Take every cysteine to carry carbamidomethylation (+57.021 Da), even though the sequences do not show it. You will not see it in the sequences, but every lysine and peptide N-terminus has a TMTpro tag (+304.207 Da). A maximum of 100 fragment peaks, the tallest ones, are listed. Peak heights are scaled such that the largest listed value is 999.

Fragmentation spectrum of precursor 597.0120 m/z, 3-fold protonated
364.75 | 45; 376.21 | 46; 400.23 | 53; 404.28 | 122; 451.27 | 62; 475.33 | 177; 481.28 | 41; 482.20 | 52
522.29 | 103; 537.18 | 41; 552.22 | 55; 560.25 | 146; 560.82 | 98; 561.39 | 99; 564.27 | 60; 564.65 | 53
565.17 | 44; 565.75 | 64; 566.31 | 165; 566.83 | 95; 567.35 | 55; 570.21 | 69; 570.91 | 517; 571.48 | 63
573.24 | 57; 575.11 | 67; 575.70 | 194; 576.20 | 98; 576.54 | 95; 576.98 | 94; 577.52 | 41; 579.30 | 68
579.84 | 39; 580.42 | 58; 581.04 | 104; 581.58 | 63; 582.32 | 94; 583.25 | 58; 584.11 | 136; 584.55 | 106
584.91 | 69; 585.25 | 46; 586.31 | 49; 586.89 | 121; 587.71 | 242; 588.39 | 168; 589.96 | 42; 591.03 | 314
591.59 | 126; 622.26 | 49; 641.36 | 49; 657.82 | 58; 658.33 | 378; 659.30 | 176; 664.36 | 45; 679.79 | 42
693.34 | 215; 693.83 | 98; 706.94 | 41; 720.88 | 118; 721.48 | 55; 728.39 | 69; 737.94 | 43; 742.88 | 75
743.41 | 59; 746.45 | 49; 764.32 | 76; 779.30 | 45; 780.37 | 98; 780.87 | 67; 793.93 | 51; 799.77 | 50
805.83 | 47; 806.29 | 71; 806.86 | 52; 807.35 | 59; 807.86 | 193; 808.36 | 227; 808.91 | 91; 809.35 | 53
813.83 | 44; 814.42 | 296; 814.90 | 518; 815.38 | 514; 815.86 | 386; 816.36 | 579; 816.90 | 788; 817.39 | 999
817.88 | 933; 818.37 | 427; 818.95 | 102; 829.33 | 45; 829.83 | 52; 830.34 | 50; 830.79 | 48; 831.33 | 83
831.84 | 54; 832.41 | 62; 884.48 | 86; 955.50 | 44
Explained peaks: 817.39 b6, 658.33 y6, 591.03 prec-H2O³⁺, 814.42 y7, 808.36 b14²⁺, 693.34 y14²⁺, 475.33 b2, 566.31 b9²⁺ or y11²⁺, 404.28 b1, 720.88 b12²⁺, 522.29 y10²⁺, 746.45 b5
Proposed sequence: VAPSSAASRPVLSSR - 0.99
Mods: only the fixed ones
Molecular formula: C70[13C]7H134N22[15N]2O24
Intensity explained: 23%
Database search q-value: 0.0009
Source protein: AP-4 complex subunit mu-1 (AP4M1, O00189)
Residues: 164-178

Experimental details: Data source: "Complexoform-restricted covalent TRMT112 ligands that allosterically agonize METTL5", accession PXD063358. Material from Homo sapiens was analysed. The proteins had been digested by trypsin. How were the ions fragmented? By CID. The fragment scans are low resolution (about ±0.5 m/z).